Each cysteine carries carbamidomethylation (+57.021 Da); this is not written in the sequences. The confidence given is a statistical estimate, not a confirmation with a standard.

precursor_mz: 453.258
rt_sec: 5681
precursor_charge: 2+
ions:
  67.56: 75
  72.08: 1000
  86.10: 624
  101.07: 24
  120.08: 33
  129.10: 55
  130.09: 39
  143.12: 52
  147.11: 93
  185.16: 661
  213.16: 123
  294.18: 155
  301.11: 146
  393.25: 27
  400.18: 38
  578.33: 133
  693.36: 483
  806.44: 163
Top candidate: VLDGQVFK
Probability: 99%
Mods: none; Elemental formula: C42H68N10O12; Calculated monoisotopic mass: 904.5018 Da; Explained intensity: 97%; Bonds covered: 6 of 7; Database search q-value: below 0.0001; From protein: Uncharacterized protein (PP_1397, Q88N19); Protein positions: 54-61; Protein's organism: Pseudomonas putida; Measured neutral mass: 904.501 Da
Fragment matches: V immonium (72.08), L/I immonium (86.10), Q immonium (101.07), F immonium (120.08), y_1-H2O (129.10), y_1-NH3 (130.09), y_1 (147.11), a_2 (185.16), b_2 (213.16), y_2 (294.18), int. DGQ (301.11), y_3 (393.25), int. DGQV (400.18), y_5 (578.33), y_6 (693.36), y_7 (806.44)

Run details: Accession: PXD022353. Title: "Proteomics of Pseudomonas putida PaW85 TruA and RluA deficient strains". Sample: Pseudomonas putida KT2440. Experimental condition: strain: PaW85 (KT2440 isogenic); material: whole cells; genotype: rluA deletion; medium: M9 glucose + casamino acids; time: mid-log phase. The proteins were cleaved with trypsin. Instrument for these spectra: LTQ Orbitrap XL.